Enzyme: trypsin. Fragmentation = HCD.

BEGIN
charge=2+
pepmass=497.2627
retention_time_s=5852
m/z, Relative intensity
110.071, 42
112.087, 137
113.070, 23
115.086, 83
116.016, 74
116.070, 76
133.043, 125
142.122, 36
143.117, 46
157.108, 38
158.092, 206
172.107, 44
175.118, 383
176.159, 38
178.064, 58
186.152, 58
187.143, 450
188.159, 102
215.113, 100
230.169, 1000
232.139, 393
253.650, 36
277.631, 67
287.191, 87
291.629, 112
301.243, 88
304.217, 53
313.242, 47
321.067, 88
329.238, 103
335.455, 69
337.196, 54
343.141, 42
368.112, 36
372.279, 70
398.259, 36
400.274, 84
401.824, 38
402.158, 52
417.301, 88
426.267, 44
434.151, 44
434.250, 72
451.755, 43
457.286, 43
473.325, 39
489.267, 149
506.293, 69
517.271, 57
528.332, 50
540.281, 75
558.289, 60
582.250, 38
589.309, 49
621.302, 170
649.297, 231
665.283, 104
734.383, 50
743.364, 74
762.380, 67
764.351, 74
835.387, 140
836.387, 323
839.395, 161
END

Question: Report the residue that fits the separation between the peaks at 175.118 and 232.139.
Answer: That is a gap of 57.021, so it matches glycine (G) (residue mass 57.021).

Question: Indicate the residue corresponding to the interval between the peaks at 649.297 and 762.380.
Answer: The step is 113.083; leucine or isoleucine (L/I) has residue mass 113.084 and matches it.

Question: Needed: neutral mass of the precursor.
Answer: Result 992.511 Da; calc: (m/z − 1.00728) × 2.

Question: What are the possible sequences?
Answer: [+229.1629]-MGAC[+57.0215]LGR
Confidence: 0.85

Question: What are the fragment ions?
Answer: whole tag (230.17); y2 (232.14); y1 (175.12); b4 (649.30); y1-NH3 (158.09); a4 (621.30); b3 (489.27); imm. R-NH3 (112.09); imm. C(cam) (133.04); y2-NH3 (215.11); b5 (762.38); a5 (734.38); y1-H2O (157.11)

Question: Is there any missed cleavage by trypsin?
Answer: The peptide contains none.